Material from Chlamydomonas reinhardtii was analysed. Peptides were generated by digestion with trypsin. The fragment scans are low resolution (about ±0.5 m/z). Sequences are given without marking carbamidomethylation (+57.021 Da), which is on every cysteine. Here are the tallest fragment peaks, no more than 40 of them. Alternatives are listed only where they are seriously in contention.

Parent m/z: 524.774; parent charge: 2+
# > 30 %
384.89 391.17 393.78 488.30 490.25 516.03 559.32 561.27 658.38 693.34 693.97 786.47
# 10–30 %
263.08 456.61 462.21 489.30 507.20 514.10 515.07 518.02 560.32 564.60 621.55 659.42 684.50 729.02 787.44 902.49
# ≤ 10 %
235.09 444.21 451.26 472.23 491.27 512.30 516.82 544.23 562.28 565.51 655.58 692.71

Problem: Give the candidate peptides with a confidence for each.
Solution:
1. FDQVAPMLK | 99%

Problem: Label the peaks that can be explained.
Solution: 488.30 = y4+ | 559.32 = y5+ | 658.38 = y6+ | 786.47 = y7+ | 393.78 = y7++ | 451.26 = y8++ | 263.08 = b2+ | 490.25 = b4+ | 561.27 = b5+ | 902.49 = b8+ | 472.23 = b4-H2O+ | 544.23 = b5-NH3+ | 235.09 = a2+ | 462.21 = a4+ | 391.17 = b3+ or y3+ | 516.03 = p-H2O++ | 489.30 = y4+ isotope | 491.27 = b4+ isotope | 560.32 = y5+ isotope | 562.28 = b5+ isotope | 659.42 = y6+ isotope | 787.44 = y7+ isotope

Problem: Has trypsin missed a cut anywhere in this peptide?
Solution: No, none.

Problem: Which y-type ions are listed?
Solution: y4, y5, y6, y7 and y8.

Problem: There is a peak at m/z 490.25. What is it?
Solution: It is b4+ at m/z 490.25: the first 4 residues (FDQV), charge 1+.